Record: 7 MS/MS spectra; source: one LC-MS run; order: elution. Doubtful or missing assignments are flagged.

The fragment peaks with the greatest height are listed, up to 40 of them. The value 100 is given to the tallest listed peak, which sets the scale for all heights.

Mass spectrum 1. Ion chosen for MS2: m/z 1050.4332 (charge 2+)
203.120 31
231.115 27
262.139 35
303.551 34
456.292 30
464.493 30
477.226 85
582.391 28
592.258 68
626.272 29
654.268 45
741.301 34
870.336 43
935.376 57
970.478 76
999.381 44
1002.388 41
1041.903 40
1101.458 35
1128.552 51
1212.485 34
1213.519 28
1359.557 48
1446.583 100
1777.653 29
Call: MVNN[Deamidated]GHSFNVEYDDSQDK [90%] / MVN[Deamidated]NGHSFNVEYDDSQDK [10%]
These differ only in where the modification sits.
Assignments, taking the likeliest candidate: y_2 (262.139); y_4 (477.226); y_5 (592.258); y_7 (870.336); y_8 (999.381); y_10 (1212.485); y_11 (1359.557); y_12 (1446.583); y_16++ (935.376); b_2 (231.115); b_6 (654.268); b_7 (741.301); b_9 (1002.388); b_10 (1101.458); a_2 (203.120); parent-NH3++ (1041.903)

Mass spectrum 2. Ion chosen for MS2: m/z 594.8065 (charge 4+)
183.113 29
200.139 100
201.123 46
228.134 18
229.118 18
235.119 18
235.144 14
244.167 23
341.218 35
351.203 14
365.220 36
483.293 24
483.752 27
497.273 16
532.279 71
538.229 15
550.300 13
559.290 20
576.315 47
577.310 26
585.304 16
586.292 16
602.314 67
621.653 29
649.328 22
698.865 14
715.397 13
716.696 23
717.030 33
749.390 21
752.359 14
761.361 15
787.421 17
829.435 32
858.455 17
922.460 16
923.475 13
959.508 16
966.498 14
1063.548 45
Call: NLDAVHDITVAYPHNIPQTEK selected as M+1 [98%]
Assignments: y_5 (602.314); y_6 (715.397); y_7 (829.435); y_8 (966.498); y_8++ (483.752); y_9 (1063.548); y_9++ (532.279); y_11++ (649.328); y_12++ (698.865); y_13++ (749.390); y_16+++ (621.653); y_19+++ (716.696); b_2 (228.134); a_2 (200.139); internal TV-H2O (183.113); internal TV (201.123); internal LD (229.118); internal PH (235.119); y_19+++ 13C (717.030)

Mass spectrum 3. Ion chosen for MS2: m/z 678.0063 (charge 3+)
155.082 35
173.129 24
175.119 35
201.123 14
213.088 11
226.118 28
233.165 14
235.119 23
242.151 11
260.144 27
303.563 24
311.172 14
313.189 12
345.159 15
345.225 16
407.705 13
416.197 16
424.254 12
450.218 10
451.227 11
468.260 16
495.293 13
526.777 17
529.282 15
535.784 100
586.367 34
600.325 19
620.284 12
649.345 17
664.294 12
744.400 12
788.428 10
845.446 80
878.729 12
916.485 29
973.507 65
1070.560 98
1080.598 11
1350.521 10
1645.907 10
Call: C[Propionamide]IGAIAMTEPGAGSDLQGIR selected as M+1 [99%]
Assignments: y_1 (175.119); y_3 (345.225); y_5 (586.367); y_7 (788.428); y_8 (845.446); y_9 (916.485); y_10 (973.507); y_11 (1070.560); y_11++ (535.784); b_3 (345.159); b_4 (416.197); b_5 (529.282); b_6 (600.325); y_11-H2O++ (526.777); a_2 (260.144); internal PG (155.082); internal PGA (226.118); internal LQ (242.151); internal GAIA (313.189)

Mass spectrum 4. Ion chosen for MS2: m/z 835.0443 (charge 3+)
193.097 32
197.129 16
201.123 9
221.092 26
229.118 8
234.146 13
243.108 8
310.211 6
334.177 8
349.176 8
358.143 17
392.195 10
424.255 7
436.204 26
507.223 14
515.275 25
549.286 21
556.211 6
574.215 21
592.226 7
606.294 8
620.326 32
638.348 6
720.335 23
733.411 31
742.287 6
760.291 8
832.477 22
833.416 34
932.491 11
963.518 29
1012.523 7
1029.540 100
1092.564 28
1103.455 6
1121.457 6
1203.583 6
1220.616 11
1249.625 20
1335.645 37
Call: EVM[Oxidation]DTWTNQMGYPVLNVDNMK selected as M+2 [99%]
Assignments: y_3 (392.195); y_4 (507.223); y_5 (606.294); y_6 (720.335); y_7 (833.416); y_8 (932.491); y_9 (1029.540); y_9++ (515.275); y_11 (1249.625); b_2 (229.118); b_5 (592.226); b_9 (1121.457); y_9-NH3 (1012.523); b_3-H2O (358.143); b_5-H2O (574.215); b_6-H2O (760.291); b_9-H2O (1103.455); a_2 (201.123); internal GY-CO (193.097); internal PV (197.129); internal GY (221.092); internal NQ (243.108); internal PVL (310.211); internal PVLN (424.255); internal PVLNVD (638.348)

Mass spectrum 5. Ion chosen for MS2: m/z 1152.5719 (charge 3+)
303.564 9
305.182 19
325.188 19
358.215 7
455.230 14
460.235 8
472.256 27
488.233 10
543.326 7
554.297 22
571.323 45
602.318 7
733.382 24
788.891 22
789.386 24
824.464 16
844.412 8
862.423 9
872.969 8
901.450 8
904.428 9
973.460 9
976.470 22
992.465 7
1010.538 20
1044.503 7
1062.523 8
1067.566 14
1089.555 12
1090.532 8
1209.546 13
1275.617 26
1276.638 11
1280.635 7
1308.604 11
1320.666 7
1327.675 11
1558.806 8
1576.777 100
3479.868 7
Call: NPIFVPGVWGPYFSAM[Oxidation]VPGFWLNEGGQSVTGK selected as M+1 [90%]
Assignments: y_3 (305.182); y_8 (733.382); y_9 (862.423); y_10 (976.470); y_11 (1089.555); y_12 (1275.617); y_15 (1576.777); y_15++ (788.891); b_3 (325.188); b_4 (472.256); b_5 (571.323); b_8 (824.464); b_9 (1010.538); b_10 (1067.566); b_12 (1327.675); y_6-NH3 (602.318); y_9-H2O (844.412); b_4-NH3 (455.230); b_5-NH3 (554.297); a_5 (543.326); y_15++ 13C (789.386)

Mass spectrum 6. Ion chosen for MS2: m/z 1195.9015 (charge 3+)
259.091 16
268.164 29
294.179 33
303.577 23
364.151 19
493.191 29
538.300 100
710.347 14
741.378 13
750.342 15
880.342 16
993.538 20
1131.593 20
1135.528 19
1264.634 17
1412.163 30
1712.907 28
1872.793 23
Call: YAEEVGIFFTASGMDEM[Oxidation]AVEFLHELNVPFFK selected as M+2 [25%] / YAEEVGIFFTASGM[Oxidation]DEMAVEFLHELNVPFFK selected as M+2 [25%] / YAEEVGIFFTASGM[Oxidation]DEMAVEFLHELN[Deamidated]VPFFK selected as M+1 [5%]
Assignments, taking the likeliest candidate: y_2 (294.179); y_4 (538.300); y_8 (993.538); b_3 (364.151); b_4 (493.191); internal EE (259.091)

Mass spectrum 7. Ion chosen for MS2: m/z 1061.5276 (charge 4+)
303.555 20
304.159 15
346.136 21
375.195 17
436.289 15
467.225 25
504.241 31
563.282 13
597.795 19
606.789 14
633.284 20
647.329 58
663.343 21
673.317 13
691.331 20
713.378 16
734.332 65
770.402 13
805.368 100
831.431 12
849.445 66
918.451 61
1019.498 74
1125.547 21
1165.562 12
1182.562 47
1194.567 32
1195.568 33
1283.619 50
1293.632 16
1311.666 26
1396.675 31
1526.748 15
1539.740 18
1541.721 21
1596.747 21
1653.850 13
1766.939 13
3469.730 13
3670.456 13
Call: HTDLPVSVFESVIDIINGEATM[Oxidation]LFAELTYTLATEEAER selected as M+2 [65%] / HTDLPVSVFESVIDIIN[Deamidated]GEATM[Oxidation]LFAELTYTLATEEAER selected as M+1 [30%]
The extra dalton could be deamidation or an isotope peak.
Assignments, taking the likeliest candidate: y_2 (304.159); y_3 (375.195); y_4 (504.241); y_5 (633.284); y_6 (734.332); y_7 (805.368); y_8 (918.451); y_9 (1019.498); y_10 (1182.562); y_11 (1283.619); y_12 (1396.675); y_14 (1596.747); b_4 (467.225); b_6 (663.343); b_8 (849.445); b_10 (1125.547); b_10++ (563.282); b_11++ (606.789); b_12 (1311.666); b_14 (1539.740); b_14++ (770.402); b_8-H2O (831.431); b_11-H2O (1194.567); b_11-H2O++ (597.795); b_12-H2O (1293.632); b_12-H2O++ (647.329); b_11-H2O 13C (1195.568)

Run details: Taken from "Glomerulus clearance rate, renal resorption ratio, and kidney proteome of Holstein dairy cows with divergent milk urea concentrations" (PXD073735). Sample organism: Bos taurus. Sample details: strain: German Holstein; material: kidney cortex and medulla; medium: total mixed ration, 15% crude protein. Enzyme used for proteolysis: trypsin. Instrument: Q Exactive HF.